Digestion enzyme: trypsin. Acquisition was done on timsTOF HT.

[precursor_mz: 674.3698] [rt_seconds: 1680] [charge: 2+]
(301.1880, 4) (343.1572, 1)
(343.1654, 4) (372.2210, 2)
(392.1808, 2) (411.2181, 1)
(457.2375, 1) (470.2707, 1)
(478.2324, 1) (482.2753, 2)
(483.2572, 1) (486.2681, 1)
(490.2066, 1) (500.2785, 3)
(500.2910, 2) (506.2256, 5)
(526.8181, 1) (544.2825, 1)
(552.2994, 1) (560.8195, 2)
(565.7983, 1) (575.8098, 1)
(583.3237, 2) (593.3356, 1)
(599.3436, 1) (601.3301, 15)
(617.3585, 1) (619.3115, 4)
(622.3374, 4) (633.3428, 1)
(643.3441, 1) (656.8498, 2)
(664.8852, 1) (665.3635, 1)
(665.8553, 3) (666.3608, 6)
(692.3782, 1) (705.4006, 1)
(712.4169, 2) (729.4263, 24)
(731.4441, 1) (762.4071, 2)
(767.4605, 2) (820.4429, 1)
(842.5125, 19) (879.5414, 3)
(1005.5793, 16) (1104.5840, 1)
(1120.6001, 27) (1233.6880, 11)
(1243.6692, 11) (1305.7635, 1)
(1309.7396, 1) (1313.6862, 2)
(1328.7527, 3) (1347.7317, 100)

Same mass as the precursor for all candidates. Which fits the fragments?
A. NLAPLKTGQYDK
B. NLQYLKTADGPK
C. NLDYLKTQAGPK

NLDYLKTQAGPK, choice C. b and y ion matches: 2 for A, 4 for B and 13 for C.

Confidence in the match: 0.99
Assignments: precursor (1347.7317), y10 (1120.6001), y7 (729.4263), y8 (842.5125), y9 (1005.5793), y6 (601.3301), y11 (1233.6880), b4 (506.2256), b5 (619.3115), y3 (301.1880), precursor-NH3^2 (665.8553), y5 (500.2785), y6-H2O (583.3237), int(LDY) (392.1808), y4 (372.2210), y10-NH3^2 (552.2994), a4 (478.2324), precursor-H2O^2 (665.3635), b3 (343.1572), b10 (1104.5840), y5-NH3 (483.2572), b10-NH3^2 (544.2825)